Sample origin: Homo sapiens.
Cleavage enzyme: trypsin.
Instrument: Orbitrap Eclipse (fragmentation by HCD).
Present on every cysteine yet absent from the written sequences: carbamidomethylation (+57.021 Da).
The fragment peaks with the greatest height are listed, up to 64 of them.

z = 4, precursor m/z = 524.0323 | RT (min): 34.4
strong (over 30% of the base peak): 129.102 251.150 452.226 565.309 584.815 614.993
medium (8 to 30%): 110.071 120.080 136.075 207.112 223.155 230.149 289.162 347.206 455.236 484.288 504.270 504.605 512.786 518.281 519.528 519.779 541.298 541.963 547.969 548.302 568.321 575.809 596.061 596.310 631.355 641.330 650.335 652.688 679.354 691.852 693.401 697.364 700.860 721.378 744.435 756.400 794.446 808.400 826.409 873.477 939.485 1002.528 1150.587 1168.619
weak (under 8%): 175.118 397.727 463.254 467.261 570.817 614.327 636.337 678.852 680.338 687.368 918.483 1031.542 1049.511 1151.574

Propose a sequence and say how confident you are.
HLYLRGGAGVGSMTKIYGGR (prob. 0.99)

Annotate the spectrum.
[(175.12, "y1"), (289.16, "y3"), (452.23, "y4"), (565.31, "y5"), (693.40, "y6"), (347.21, "y6++"), (794.45, "y7"), (397.73, "y7++"), (614.99, "y18+++"), (652.69, "y19+++"), (251.15, "b2"), (463.25, "b9++"), (512.79, "b10++"), (541.30, "b11++"), (1168.62, "b12"), (584.82, "b12++"), (650.34, "b13++"), (700.86, "b14++"), (547.97, "b16+++"), (504.27, "b10-NH3++"), (575.81, "b12-H2O++"), (641.33, "b13-H2O++"), (691.85, "b14-H2O++"), (756.40, "b15-NH3++"), (223.16, "a2"), (519.53, "prec-H2O++++"), (519.78, "prec-NH3++++"), (230.15, "internal TK"), (110.07, "imm. H"), (136.08, "imm. Y"), (548.30, "b16+++ 13C")]

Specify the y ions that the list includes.
y1, y3, y4, y5, y6, y7, y18 and y19.

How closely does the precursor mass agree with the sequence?
Error 0.0 ppm vs. calculated m/z 524.0323.

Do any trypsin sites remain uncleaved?
The peptide has 2, after R5 and K15.